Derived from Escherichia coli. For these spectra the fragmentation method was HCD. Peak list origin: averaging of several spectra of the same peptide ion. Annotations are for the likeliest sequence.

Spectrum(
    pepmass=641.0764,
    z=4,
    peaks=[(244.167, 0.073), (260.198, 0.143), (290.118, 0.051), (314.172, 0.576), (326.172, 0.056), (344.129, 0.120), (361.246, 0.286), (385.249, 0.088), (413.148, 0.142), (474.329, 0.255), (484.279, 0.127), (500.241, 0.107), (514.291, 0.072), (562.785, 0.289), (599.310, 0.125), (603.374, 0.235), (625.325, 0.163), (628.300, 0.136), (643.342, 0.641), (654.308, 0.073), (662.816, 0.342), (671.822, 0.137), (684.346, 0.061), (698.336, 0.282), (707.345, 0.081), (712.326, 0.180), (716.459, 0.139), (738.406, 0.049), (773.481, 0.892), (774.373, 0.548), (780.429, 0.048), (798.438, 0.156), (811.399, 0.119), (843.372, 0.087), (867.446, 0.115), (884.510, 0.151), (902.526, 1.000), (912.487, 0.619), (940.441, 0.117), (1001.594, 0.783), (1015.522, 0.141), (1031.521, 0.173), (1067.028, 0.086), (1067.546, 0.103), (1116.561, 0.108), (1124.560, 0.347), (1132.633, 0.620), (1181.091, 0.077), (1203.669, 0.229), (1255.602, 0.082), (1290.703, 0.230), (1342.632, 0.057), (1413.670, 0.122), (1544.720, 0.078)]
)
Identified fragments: y2 at 260.198, internal MSA at 290.118, b3 at 314.172, internal PDM at 344.129, y3 at 361.246, y4 at 474.329, b5 at 484.279, b11++ at 562.785, b6 at 599.310, y5 at 603.374, b12++ at 628.300, b13-H2O++ at 662.816, b13++ at 671.822, b14-H2O++ at 698.336, b14++ at 707.345, y6 at 716.459, y7 at 773.481, b8-H2O at 780.429, b8 at 798.438, y8-H2O at 884.510, y8 at 902.526, b9 at 912.487, y9 at 1001.594, b11 at 1124.560, b12 at 1255.602, b13 at 1342.632, b14 at 1413.670
Suggested sequence: ALEVADKANPDMSAM(ox)VEGIELTLK
Estimated confidence: fairly high, 95%
Chemical formula: C109H185N27O39S2 | Monoisotopic mass: 2560.2764 Da | From protein: Protein GrpE (grpE, P09372)